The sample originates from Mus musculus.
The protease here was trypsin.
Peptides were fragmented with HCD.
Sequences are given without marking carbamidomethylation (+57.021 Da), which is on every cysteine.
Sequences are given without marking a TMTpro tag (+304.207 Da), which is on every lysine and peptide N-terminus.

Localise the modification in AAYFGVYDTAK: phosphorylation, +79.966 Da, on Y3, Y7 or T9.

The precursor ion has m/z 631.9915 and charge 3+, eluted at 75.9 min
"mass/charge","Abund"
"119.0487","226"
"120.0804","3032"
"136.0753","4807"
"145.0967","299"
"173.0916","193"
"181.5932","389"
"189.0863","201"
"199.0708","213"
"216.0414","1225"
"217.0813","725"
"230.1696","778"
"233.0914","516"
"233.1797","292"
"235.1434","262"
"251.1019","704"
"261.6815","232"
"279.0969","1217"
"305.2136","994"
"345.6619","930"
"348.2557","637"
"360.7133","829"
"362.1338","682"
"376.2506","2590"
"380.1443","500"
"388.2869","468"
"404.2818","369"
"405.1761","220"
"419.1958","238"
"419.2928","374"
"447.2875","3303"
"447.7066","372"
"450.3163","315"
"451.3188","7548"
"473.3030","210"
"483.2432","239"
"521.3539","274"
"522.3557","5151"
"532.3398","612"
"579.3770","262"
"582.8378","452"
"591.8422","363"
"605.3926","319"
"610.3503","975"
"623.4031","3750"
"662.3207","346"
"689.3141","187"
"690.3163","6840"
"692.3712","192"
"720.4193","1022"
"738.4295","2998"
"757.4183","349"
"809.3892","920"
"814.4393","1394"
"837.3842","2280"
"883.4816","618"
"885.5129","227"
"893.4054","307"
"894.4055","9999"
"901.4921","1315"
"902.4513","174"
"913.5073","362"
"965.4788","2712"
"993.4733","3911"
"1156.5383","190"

The modification must be on Y3, not on Y7, to fit b(3) at 690.3163, b(5) at 894.4055 and b(6) at 993.4733. ion(s): b(3) at 690.3163, b(5) at 894.4055 and b(6) at 993.4733 | fits: Y3 | does not fit: T9. Site = Y3; peptide = AAY[Phospho]FGVYDTAK.

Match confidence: 99%
Annotated peaks: 451.3188 [y(1) +K], 522.3557 [y(2) +A], 261.6815 [y(2) 2+], 623.4031 [y(3) +T], 738.4295 [y(4) +D], 901.4921 [y(5) +Y], 376.2506 [b(1) +A], 447.2875 [b(2) +A], 690.3163 [b(3) +Y[Phospho]], 837.3842 [b(4) +F], 894.4055 [b(5) +G], 993.4733 [b(6) +V], 1156.5383 [b(7) +Y], 605.3926 [y(3)-H2O], 720.4193 [y(4)-H2O], 360.7133 [y(4)-H2O 2+], 883.4816 [y(5)-H2O], 348.2557 [a(1)], 419.2928 [a(2)], 662.3207 [a(3)], 809.3892 [a(4)], 965.4788 [a(6)], 145.0967 [internal TA-CO], 173.0916 [internal TA], 189.0863 [internal DT-CO], 199.0708 [internal DT-H2O], 217.0813 [internal DT], 251.1019 [internal YD-CO], 279.0969 [internal YD], 362.1338 [internal YDT-H2O], 380.1443 [internal YDT], 120.0804 [imm(F)], 136.0753 [imm(Y)], 216.0414 [imm(Y(ph))], 305.2136 [tag ion]